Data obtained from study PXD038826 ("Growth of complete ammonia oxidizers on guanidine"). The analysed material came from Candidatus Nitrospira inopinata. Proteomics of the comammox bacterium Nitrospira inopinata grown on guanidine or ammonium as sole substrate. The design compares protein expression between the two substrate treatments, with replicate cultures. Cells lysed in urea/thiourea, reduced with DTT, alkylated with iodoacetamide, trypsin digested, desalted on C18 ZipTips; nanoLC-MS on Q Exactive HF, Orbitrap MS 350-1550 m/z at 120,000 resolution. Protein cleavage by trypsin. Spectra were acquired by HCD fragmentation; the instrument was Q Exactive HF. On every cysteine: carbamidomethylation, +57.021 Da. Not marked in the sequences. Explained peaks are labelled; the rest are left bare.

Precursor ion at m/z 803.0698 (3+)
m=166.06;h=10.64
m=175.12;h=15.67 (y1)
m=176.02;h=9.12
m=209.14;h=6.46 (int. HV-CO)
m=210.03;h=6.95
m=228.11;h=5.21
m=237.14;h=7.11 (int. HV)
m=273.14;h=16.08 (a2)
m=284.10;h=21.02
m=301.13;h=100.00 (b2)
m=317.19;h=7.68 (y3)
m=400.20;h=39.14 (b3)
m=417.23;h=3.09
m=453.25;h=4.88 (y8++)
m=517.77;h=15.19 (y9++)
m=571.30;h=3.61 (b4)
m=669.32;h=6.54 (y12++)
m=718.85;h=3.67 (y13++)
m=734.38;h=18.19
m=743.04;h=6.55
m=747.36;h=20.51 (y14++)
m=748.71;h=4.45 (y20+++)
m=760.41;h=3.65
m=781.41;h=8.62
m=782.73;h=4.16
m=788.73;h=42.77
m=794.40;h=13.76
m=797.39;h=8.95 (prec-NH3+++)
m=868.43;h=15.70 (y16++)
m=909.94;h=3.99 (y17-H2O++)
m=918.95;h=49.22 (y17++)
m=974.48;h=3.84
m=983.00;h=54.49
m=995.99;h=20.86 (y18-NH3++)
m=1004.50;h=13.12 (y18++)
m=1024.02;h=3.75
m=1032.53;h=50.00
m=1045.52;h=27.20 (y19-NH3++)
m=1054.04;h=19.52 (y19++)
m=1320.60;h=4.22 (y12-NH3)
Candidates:
* YHVK(+43.01)TELGVGMDEVGRFEAAR - 0.90
Calculated monoisotopic mass: 2406.1750 Da; Intensity explained: 61%; Cleavages seen: 12 of 20; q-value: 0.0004; Protein: Plastocyanin-like domain-containing protein (NITINOP_0728, A0A0S4KMV8); Precursor neutral mass: 2406.188 Da; Residues whose order the peaks leave open: E6-L7, G10-D12, V14-E18